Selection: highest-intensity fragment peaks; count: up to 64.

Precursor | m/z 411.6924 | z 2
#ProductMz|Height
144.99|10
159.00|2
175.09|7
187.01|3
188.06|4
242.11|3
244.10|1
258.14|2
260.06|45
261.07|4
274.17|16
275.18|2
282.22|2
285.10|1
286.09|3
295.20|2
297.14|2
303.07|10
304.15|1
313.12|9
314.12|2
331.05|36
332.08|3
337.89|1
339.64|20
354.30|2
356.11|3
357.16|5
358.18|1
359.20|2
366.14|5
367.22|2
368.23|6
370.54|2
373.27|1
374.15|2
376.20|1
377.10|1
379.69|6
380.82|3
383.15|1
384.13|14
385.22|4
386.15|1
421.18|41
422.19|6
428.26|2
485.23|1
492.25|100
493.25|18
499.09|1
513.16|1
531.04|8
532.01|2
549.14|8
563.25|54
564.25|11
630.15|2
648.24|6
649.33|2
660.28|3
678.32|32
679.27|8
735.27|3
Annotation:
144.99  b2
175.09  y1
242.11  b3-H2O
260.06  b3
274.17  y2
282.22  y5++
303.07  a4
313.12  b4-H2O
331.05  b4
339.64  y6++
368.23  y7++
374.15  a5
384.13  b5-H2O
385.22  b5-H2O isotope
421.18  y3
422.19  y3 isotope
492.25  y4
493.25  y4 isotope
549.14  b6
563.25  y5
564.25  y5 isotope
630.15  b7-H2O
648.24  b7
649.33  b7 isotope
660.28  y6-H2O
678.32  y6
679.27  y6 isotope
735.27  y7
Top candidate: SGDAAM(ox)VR - 0.99
PTMs: oxidation on M6
Formula: C31H55N11O13S
Precursor error: +0.1 ppm
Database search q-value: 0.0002
Source protein: Elongation factor 1-alpha (Ef-1-alpha) (TCDM_04654, V5DGZ5)
Location: 384-391
Protein's organism: Trypanosoma cruzi
Neutral mass: 821.370 Da
Residues the ladder does not order: none

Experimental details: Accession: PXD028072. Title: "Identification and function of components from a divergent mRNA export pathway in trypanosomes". The sample material stems from Trypanosoma cruzi Dm28c. Conditions of this sample: strain: Dm28c; genotype: wild type. The peptides come from proteins digested with trypsin. Measured on LTQ Orbitrap XL ETD. Fragment m/z values are accurate only to about 0.5.